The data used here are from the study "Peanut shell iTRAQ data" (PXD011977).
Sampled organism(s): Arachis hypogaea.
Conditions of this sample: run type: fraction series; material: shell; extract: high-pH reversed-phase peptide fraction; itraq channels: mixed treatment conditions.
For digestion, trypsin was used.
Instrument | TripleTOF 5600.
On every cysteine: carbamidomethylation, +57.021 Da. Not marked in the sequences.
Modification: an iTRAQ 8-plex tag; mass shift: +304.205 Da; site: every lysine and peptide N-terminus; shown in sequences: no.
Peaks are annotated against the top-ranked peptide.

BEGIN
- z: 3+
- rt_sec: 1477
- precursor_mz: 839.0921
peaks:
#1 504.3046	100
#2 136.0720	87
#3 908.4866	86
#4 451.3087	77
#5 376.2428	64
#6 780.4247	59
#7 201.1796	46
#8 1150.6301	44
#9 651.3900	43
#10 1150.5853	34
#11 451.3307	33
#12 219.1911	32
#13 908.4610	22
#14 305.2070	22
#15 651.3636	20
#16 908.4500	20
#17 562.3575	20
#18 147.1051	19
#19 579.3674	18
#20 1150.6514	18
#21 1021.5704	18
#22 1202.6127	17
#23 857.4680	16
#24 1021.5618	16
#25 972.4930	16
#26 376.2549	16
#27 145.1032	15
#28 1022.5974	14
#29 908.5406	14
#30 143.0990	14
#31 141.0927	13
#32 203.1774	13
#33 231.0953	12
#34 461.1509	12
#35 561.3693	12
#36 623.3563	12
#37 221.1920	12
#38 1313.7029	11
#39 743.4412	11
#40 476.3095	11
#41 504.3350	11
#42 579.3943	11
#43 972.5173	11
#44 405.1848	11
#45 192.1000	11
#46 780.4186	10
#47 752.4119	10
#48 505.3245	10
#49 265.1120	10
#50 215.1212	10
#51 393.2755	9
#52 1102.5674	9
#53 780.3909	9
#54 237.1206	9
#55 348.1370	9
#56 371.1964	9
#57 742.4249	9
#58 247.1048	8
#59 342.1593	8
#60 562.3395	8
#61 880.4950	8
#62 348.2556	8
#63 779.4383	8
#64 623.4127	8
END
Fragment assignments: 348.2556 (a1) | 376.2549 (b1) | 461.1509 (int. TEDD) | 476.3095 (a2) | 504.3046 (b2) | 561.3693 (y2-H2O) | 562.3575 (y2-NH3) | 579.3674 (y2) | 780.4186 (b4) | 857.4680 (y4) | 908.4866 (b5) | 972.4930 (y5) | 1021.5618 (b6) | 1150.5853 (b7)
Candidate: AQFEQLEYTEDDYQK - 0.99
Molecular formula: C98[13C]14H167N25[15N]2O38 | Matched intensity: 28% | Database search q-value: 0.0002 | Residues whose order the peaks leave open: F3-E4, Y8-E10, D12-Y13, Q14-K15